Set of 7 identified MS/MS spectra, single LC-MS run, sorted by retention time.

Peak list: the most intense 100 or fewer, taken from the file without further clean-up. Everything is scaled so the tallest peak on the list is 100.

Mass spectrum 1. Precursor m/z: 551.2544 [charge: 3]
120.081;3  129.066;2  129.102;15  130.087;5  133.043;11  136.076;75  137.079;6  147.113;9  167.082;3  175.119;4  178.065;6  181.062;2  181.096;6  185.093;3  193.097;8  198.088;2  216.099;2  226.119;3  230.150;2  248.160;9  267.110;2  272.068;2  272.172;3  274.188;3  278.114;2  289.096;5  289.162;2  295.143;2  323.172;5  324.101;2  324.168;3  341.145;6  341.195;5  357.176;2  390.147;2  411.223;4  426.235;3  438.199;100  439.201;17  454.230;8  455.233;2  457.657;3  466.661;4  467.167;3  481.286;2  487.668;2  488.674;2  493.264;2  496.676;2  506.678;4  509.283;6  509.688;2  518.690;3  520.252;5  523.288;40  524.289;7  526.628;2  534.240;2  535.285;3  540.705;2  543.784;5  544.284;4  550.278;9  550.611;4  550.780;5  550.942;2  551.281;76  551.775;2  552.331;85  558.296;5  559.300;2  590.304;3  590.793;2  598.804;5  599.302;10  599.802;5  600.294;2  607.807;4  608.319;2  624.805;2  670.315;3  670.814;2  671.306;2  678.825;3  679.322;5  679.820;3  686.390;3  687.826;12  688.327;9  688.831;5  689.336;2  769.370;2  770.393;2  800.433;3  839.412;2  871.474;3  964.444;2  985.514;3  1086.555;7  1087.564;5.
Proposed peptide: GGYC[Carbamidomethyl]QTNANKFYTK 0.99
Modifications: carbamidomethylation on C4 | Theoretical neutral mass: 1650.7460 Da | Organism: Dicentrarchus labrax
Assigned peaks: 120.08 Imm-F, 129.10 y1-H2O, 130.09 y1-NH3, 133.04 Imm-C(cam), 136.08 Imm-Y, 137.08 Imm-Y+i, 147.11 y1, 230.15 y2-H2O, 248.16 y2, 278.11 b3, 390.15 internal-C[Carbamidomethyl]QT, 411.22 y3, 493.26 y8(2+), 543.78 y9(2+), 544.28 y9(2+)+i, 558.30 y4, 559.30 y4+i, 598.80 y10-H2O(2+), 599.30 y10-NH3(2+), 599.80 y10-NH3(2+)+i, 607.81 y10(2+), 678.83 y11-H2O(2+), 679.32 y11-NH3(2+), 679.82 y11-NH3(2+)+i, 686.39 y5, 687.83 y11(2+), 688.33 y11(2+)+i, 688.83 y11(2+)+2i, 689.34 y11(2+)+3i, 769.37 y12(2+), 800.43 y6, 871.47 y7, 985.51 y8, 1086.56 y9, 1087.56 y9+i

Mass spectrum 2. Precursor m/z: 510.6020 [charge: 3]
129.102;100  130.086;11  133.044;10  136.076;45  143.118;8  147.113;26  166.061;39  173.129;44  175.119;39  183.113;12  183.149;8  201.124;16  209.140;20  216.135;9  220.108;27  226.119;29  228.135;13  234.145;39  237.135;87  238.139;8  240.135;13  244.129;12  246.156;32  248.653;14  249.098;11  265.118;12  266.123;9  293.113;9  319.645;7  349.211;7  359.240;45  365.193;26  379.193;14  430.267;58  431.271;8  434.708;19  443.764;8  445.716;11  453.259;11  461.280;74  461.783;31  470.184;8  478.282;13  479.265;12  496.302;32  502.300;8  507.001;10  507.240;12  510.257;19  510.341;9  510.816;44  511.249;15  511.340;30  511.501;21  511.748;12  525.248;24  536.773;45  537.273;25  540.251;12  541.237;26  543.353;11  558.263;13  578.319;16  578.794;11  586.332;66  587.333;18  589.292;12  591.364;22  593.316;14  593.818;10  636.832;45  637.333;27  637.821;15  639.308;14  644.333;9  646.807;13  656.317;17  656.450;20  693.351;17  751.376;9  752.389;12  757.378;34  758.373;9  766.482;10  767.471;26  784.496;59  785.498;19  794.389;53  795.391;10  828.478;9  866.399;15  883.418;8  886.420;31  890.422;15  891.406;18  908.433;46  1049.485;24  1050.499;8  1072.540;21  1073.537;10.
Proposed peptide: GSISIDENKPVTNR 0.90
Modifications: none | Theoretical neutral mass: 1528.7845 Da | Organism: Dicentrarchus labrax
Assigned peaks: 175.12 y1, 240.14 b3-H2O, 479.27 y8(2+), 536.77 y9(2+), 537.27 y9(2+)+i, 586.33 y5, 587.33 y5+i, 593.32 y10(2+), 593.82 y10(2+)+i, 636.83 y11(2+), 637.33 y11(2+)+i, 828.48 y7, 1072.54 y9, 1073.54 y9+i
Looks chimeric with: VHQLLPVSK, 2+, precursor 510.81. Ions: 147.11 y1, 234.15 y2, 237.14 b2, 365.19 b3, 430.27 y4, 543.35 y5, 591.36 b5, 784.50 y7

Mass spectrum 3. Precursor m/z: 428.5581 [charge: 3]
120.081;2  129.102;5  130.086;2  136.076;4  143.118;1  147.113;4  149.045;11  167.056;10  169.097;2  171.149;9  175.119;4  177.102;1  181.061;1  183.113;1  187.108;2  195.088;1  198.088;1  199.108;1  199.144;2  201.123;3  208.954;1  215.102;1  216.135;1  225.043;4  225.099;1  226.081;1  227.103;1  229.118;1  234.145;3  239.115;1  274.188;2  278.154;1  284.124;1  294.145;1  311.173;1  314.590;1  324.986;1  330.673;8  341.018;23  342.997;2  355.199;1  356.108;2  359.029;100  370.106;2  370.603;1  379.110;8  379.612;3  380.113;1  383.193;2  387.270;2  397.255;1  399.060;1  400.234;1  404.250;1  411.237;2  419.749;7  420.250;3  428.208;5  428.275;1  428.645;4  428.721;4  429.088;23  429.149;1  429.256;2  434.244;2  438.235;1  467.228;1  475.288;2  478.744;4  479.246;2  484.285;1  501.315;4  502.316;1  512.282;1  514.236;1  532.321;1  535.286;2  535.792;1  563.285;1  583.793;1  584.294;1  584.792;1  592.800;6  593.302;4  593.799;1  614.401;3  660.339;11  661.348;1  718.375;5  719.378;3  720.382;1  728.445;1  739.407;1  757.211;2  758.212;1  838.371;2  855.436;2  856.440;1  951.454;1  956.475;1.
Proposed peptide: VDLTHGEGAGLSK 0.90
Modifications: none | Theoretical neutral mass: 1282.6517 Da | Organism: Dicentrarchus labrax
Assigned peaks: 129.10 y1-H2O, 130.09 y1-NH3, 147.11 y1, 187.11 a2, 215.10 b2, 216.14 y2-H2O, 234.15 y2, 404.25 y4, 475.29 y5, 478.74 y10(2+), 479.25 y10(2+)+i, 535.29 y11(2+), 535.79 y11(2+)+i, 583.79 y12-H2O(2+), 584.29 y12-H2O(2+)+i, 584.79 y12-H2O(2+)+2i, 592.80 y12(2+), 593.30 y12(2+)+i, 593.80 y12(2+)+2i, 718.38 y8, 719.38 y8+i, 720.38 y8+2i, 855.44 y9, 856.44 y9+i, 956.48 y10

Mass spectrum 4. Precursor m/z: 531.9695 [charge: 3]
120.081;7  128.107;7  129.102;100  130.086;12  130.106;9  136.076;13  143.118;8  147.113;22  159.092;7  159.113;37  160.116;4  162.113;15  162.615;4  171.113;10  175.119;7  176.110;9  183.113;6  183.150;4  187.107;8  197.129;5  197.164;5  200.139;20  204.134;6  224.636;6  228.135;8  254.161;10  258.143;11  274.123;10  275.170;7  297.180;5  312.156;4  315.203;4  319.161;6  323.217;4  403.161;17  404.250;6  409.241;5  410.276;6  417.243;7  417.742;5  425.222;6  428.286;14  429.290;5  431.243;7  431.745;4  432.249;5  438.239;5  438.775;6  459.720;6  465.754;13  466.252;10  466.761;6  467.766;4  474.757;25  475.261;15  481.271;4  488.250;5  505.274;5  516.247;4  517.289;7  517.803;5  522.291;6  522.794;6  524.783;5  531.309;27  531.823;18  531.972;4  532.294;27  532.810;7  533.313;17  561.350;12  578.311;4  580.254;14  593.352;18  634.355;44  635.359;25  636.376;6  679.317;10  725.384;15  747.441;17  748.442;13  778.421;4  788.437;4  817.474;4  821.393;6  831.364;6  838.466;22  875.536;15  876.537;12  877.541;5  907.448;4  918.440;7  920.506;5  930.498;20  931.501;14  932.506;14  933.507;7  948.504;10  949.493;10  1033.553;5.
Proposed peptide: RPPPLTDGDIKGSLK 0.90
Modifications: none | Theoretical neutral mass: 1592.8886 Da | Organism: Dicentrarchus labrax
Assigned peaks: 129.10 y1-H2O, 130.09 y1-NH3, 130.11 y1-H2O+i, 147.11 y1, 176.11 b3(2+), 224.64 b4(2+), 254.16 b2, 323.22 y6(2+), 404.25 y4, 409.24 y8(2+), 431.24 b4-NH3, 531.97 p(3+), 561.35 b5, 817.47 y8, 932.51 y9, 933.51 y9+i, 1033.55 y10

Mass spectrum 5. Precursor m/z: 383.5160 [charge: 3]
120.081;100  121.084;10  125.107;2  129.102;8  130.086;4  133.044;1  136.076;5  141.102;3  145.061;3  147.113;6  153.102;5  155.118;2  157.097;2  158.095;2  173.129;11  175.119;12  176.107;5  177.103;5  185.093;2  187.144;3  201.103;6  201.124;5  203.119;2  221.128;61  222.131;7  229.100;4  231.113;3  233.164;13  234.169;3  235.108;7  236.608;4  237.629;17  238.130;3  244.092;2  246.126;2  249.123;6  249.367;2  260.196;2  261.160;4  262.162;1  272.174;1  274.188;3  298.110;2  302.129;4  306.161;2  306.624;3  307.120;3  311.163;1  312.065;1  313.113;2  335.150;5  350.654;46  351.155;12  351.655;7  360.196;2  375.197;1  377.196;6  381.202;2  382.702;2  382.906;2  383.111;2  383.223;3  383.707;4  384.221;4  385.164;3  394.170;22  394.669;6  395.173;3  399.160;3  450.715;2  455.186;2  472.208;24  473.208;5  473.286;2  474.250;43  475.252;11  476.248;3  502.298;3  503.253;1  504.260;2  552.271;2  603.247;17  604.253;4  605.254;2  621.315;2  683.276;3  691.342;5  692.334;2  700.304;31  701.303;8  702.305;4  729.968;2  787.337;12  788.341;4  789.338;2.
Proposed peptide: TFLSPMHC[Carbamidomethyl]R 0.99
Modifications: carbamidomethylation on C8 | Theoretical neutral mass: 1147.5267 Da | Organism: Dicentrarchus labrax
Assigned peaks: 120.08 Imm-F, 121.08 Imm-F+i, 133.04 Imm-C(cam), 157.10 internal-SP-CO, 158.10 y1-NH3, 173.13 internal-LS-CO, 175.12 y1, 185.09 internal-SP, 201.12 internal-LS, 221.13 a2, 222.13 a2+i, 229.10 internal-PM, 231.11 b2-H2O, 233.16 internal-FL-CO, 234.17 internal-FL-CO+i, 236.61 y3(2+), 249.12 b2, 261.16 internal-FL, 262.16 internal-FL+i, 302.13 y4(2+), 335.15 y2, 350.65 y5(2+), 351.16 y5(2+)+i, 351.66 y5(2+)+2i, 385.16 y6-H2O(2+), 394.17 y6(2+), 394.67 y6(2+)+i, 395.17 y6(2+)+2i, 450.72 y7(2+), 455.19 y3-NH3, 472.21 y3, 473.21 y3+i, 603.25 y4, 604.25 y4+i, 605.25 y4+2i, 683.28 y5-NH3, 700.30 y5, 701.30 y5+i, 702.31 y5+2i, 787.34 y6, 788.34 y6+i, 789.34 y6+2i

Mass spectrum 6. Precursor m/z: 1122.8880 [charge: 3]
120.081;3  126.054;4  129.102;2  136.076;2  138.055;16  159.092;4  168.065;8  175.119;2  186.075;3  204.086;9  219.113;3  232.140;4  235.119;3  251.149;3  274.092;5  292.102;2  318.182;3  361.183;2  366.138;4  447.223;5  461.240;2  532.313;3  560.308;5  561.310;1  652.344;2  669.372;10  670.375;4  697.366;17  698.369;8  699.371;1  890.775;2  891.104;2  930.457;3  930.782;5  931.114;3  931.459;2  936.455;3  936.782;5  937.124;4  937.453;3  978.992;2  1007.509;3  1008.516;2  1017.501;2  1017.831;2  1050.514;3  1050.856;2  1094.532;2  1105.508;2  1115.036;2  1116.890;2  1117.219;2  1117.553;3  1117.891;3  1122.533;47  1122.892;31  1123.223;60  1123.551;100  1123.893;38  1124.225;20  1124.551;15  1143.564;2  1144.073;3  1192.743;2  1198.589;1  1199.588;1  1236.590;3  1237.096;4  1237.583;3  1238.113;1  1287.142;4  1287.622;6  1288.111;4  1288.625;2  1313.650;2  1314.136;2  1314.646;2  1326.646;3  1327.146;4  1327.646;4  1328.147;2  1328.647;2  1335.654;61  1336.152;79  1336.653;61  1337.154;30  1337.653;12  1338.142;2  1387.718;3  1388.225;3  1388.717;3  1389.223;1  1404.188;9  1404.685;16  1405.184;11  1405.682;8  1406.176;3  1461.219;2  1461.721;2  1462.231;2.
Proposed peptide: FAVELHPTGEVTEYTATVAYELLREGEEGR 0.99
Modifications: none | Theoretical neutral mass: 3365.6416 Da | Organism: Dicentrarchus labrax
Assigned peaks: 120.08 Imm-F, 136.08 Imm-Y, 175.12 y1, 219.11 b2, 232.14 y2, 235.12 internal-HP, 251.15 internal-LH, 318.18 b3, 361.18 y3, 447.22 b4, 532.31 a5, 560.31 b5, 561.31 b5+i, 669.37 a6, 670.38 a6+i, 697.37 b6, 698.37 b6+i, 699.37 b6+2i, 978.99 y17(2+), 1116.89 p-H2O(3+), 1117.22 p-H2O(3+)+i, 1117.55 p-H2O(3+)+2i, 1117.89 p-H2O(3+)+3i, 1122.89 p(3+), 1123.22 p(3+)+i, 1123.55 p(3+)+2i, 1123.89 p(3+)+3i, 1143.56 y20(2+), 1144.07 y20(2+)+i, 1199.59 y21-NH3(2+), 1236.59 y22(2+), 1237.10 y22(2+)+i, 1326.65 y24-H2O(2+), 1327.15 y24-H2O(2+)+i, 1327.65 y24-H2O(2+)+2i, 1328.15 y24-H2O(2+)+3i, 1335.65 y24(2+), 1336.15 y24(2+)+i, 1336.65 y24(2+)+2i, 1337.15 y24(2+)+3i, 1404.19 y25(2+), 1404.69 y25(2+)+i, 1405.18 y25(2+)+2i, 1405.68 y25(2+)+3i

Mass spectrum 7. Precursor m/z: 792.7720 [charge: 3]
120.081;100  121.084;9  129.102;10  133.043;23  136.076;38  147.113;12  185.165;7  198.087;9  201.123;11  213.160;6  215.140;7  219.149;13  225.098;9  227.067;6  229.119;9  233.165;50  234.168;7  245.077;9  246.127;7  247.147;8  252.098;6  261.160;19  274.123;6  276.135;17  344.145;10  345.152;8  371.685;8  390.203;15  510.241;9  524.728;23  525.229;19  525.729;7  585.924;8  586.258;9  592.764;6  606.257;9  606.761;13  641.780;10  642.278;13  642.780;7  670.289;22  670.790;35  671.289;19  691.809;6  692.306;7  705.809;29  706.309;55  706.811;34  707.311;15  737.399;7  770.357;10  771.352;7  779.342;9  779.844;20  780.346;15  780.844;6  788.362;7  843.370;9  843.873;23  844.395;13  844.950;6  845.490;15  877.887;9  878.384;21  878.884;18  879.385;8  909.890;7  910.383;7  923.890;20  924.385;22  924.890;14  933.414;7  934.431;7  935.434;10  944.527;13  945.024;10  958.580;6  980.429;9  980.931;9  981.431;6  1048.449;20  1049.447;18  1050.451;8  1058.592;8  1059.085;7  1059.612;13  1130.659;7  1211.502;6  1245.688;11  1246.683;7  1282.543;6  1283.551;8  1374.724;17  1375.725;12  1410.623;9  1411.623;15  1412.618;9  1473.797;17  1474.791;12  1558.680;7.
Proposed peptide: FIEVSITIVEDATISDKINLR 0.99
Modifications: none | Theoretical neutral mass: 2375.2948 Da | Organism: Dicentrarchus labrax
Assigned peaks: 120.08 Imm-F, 121.08 Imm-F+i, 233.17 a2, 234.17 a2+i, 261.16 b2, 344.15 internal-VED, 390.20 b3, 737.40 y13(2+), 845.49 y7, 944.53 y17(2+), 945.02 y17(2+)+i, 958.58 y8, 1058.59 y19(2+), 1059.09 y19(2+)+i, 1059.61 y9, 1130.66 y10, 1245.69 y11, 1246.68 y11+i, 1374.72 y12, 1375.73 y12+i, 1473.80 y13, 1474.79 y13+i

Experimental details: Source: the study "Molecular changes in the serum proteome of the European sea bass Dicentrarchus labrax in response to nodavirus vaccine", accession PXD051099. The sample analysed here came from Dicentrarchus labrax. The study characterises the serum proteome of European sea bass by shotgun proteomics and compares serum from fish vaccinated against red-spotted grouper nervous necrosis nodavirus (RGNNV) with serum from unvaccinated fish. Conditions of this sample: material: blood serum. The enzyme used for digestion was trypsin. Run on Orbitrap Exploris 480.